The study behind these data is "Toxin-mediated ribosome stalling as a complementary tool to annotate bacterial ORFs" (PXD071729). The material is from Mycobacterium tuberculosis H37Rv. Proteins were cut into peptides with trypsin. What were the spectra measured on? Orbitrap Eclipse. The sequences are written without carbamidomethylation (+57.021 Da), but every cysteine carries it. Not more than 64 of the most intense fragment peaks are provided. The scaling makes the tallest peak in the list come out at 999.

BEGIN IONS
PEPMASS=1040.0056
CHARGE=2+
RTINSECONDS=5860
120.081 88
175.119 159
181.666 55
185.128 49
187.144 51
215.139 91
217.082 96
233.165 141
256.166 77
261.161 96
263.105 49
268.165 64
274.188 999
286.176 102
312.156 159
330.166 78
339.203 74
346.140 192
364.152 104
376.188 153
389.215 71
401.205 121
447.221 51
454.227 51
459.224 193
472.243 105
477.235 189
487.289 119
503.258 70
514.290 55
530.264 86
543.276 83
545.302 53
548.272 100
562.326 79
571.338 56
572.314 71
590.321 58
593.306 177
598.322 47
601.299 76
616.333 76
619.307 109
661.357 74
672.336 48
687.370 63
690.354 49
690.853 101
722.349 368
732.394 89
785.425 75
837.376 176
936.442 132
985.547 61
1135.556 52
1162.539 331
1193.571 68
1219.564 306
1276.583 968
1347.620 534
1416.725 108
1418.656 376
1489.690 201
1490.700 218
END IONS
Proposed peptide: LFDTLAAAGGPEVDEGFDVR (confidence 99%)
PTMs: none | Monoisotopic mass: 2077.9956 Da | Explained intensity: 81% | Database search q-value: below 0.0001 | From protein: DNA polymerase I (polA, P9WNU5) | Organism: Mycobacterium tuberculosis | Stretches of unproven order: L1-F2, P11-E12, G16-F17
Peak annotations: {"175.119": "y1+ +R", "274.188": "y2+ +V", "389.215": "y3+ +D", "593.306": "y5+ +GF", "722.349": "y6+ +E", "837.376": "y7+ +D", "936.442": "y8+ +V", "1162.539": "y10+ +PE", "1219.564": "y11+ +G", "1276.583": "y12+ +G", "1347.620": "y13+ +A", "1418.656": "y14+ +A", "1489.690": "y15+ +A", "261.161": "b2+ +LF", "376.188": "b3+ +D", "477.235": "b4+ +T", "590.321": "b5+ +L", "661.357": "b6+ +A", "732.394": "b7+ +A", "459.224": "b4-H2O+", "572.314": "b5-H2O+", "785.425": "b8-H2O+", "233.165": "a2+", "562.326": "a5+", "185.128": "internal LA", "187.144": "internal TL-CO", "215.139": "internal TL", "217.082": "internal DT", "256.166": "internal LAA", "263.105": "internal FD", "268.165": "internal TLA-H2O", "286.176": "internal TLA", "312.156": "internal DTL-H2O", "330.166": "internal DTL", "346.140": "internal FDT-H2O", "364.152": "internal FDT", "401.205": "internal DTLA", "120.081": "Imm-F", "1490.700": "y15+ isotope"}